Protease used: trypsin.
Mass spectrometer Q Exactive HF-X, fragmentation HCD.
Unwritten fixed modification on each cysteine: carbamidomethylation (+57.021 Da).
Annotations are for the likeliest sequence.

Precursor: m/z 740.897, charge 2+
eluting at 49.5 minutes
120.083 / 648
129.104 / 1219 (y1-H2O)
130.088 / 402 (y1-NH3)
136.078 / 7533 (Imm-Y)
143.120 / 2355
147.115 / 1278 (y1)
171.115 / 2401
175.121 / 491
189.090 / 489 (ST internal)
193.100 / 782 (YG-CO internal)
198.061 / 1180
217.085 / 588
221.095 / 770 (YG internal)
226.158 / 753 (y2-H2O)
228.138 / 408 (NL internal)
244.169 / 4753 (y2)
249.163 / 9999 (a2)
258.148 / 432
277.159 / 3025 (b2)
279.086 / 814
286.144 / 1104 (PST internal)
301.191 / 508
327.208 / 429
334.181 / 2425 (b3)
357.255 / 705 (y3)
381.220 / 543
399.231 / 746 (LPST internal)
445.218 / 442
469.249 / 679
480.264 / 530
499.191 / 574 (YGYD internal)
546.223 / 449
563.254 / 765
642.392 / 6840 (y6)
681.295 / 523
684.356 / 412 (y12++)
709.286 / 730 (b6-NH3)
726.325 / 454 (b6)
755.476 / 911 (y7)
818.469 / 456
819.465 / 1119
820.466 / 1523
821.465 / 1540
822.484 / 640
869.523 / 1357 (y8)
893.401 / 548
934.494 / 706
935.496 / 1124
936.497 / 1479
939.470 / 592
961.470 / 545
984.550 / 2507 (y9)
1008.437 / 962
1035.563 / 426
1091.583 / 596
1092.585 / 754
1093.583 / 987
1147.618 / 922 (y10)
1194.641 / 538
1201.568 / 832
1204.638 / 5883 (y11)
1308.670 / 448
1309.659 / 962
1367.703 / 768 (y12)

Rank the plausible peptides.
IYGYDNLPSTLPK 99%

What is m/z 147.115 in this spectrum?
For m/z 147.115, the assignment is y1: the last residue (K), charge 1+.

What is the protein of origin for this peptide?
Phenylalanine--tRNA ligase beta subunit (pheT, A0A1D2L887, Brochothrix thermosphacta), residues 477 to 489.

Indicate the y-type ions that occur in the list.
y1, y2, y3, y6, y7, y8, y9, y10, y11 and y12.